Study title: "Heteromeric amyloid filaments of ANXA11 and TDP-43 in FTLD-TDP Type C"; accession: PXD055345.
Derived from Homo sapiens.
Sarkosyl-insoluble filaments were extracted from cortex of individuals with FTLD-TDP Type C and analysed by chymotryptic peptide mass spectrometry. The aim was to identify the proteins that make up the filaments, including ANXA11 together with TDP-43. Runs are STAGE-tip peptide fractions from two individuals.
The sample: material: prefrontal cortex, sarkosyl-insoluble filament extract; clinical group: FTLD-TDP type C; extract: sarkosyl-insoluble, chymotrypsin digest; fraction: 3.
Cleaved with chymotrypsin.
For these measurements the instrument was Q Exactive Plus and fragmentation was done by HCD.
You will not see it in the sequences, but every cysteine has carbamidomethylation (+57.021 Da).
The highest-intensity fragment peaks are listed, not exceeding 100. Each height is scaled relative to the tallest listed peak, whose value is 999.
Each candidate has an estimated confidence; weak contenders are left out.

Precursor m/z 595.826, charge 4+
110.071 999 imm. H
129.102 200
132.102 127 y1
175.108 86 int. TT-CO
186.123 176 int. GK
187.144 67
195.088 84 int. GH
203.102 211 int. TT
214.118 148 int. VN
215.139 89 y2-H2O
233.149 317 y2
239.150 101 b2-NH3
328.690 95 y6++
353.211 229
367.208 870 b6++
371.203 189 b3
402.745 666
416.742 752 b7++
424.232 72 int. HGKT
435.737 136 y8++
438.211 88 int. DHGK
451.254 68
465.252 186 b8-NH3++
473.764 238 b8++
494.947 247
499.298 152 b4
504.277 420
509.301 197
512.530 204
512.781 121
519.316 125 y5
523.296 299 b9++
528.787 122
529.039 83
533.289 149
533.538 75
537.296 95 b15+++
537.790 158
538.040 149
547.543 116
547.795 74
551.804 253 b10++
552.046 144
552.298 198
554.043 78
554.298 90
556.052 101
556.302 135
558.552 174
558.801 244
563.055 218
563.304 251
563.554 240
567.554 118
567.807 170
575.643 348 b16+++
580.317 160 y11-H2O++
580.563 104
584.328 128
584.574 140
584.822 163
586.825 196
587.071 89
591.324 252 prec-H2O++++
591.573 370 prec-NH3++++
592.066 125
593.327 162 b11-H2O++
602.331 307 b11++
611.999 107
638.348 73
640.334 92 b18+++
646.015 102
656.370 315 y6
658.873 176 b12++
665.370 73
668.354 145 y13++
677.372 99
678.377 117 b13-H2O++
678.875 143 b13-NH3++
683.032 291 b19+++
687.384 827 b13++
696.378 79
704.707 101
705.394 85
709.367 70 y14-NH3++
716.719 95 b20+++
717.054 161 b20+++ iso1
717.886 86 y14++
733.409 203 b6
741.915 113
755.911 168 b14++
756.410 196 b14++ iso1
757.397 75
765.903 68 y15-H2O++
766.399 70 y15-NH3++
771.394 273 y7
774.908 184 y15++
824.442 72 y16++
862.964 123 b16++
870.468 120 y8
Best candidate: VRDKPHVNVGTIGHVDHGKTTL, probability 0.99
Modified residues: none
Chemical formula: C103H170N34O31
Calculated monoisotopic mass: 2379.2771 Da
Share of listed intensity explained: 61%
Bond coverage: 18 of 21
Organism: Homo sapiens
Observed mass: 2379.275 Da
Stretches of unproven order: V1-D3, P5-H6